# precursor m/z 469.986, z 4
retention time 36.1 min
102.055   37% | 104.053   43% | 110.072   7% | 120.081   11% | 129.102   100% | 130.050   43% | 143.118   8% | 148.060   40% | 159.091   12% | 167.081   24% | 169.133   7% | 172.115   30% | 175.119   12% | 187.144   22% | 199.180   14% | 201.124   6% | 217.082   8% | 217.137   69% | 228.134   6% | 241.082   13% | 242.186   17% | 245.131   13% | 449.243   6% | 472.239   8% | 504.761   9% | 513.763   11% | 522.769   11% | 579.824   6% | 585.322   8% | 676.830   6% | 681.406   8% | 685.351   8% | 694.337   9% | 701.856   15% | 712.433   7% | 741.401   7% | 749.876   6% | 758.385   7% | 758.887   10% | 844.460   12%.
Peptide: EMTLDEWKAIQNKDR [90%]
Modified residues: none
Chemical formula: C80H129N23O27S
Theoretical neutral mass: 1875.9149 Da
Species: Homo sapiens
Neutral mass: 1875.915 Da
Order not fixed by the main ion series: E1-L4, D5-E6, W7-K8, A9-D14
Peaks accounted for:
102.055   37% (a1) | 104.053   43% (imm. M) | 110.072   7% (n/a) | 120.081   11% (n/a) | 129.102   100% (n/a) | 130.050   43% (n/a) | 143.118   8% (n/a) | 148.060   40% (n/a) | 159.091   12% (imm. W) | 167.081   24% (n/a) | 169.133   7% (n/a) | 172.115   30% (n/a) | 175.119   12% (y1) | 187.144   22% (n/a) | 199.180   14% (n/a) | 201.124   6% (n/a) | 217.082   8% (n/a) | 217.137   69% (n/a) | 228.134   6% (n/a) | 241.082   13% (n/a) | 242.186   17% (n/a) | 245.131   13% (n/a) | 449.243   6% (n/a) | 472.239   8% (n/a) | 504.761   9% (n/a) | 513.763   11% (n/a) | 522.769   11% (n/a) | 579.824   6% (y9++) | 585.322   8% (n/a) | 676.830   6% (n/a) | 681.406   8% (n/a) | 685.351   8% (n/a) | 694.337   9% (n/a) | 701.856   15% (y11++) | 712.433   7% (n/a) | 741.401   7% (n/a) | 749.876   6% (y12-NH3++) | 758.385   7% (n/a) | 758.887   10% (n/a) | 844.460   12% (y7).

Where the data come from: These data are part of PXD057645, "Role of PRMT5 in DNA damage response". The sample originates from Homo sapiens. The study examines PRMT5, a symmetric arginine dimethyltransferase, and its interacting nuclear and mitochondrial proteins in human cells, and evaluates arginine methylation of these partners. Recorded for this sample: treatment: untreated. The peptides come from proteins digested with trypsin. Acquired on Orbitrap Exploris 240 with HCD.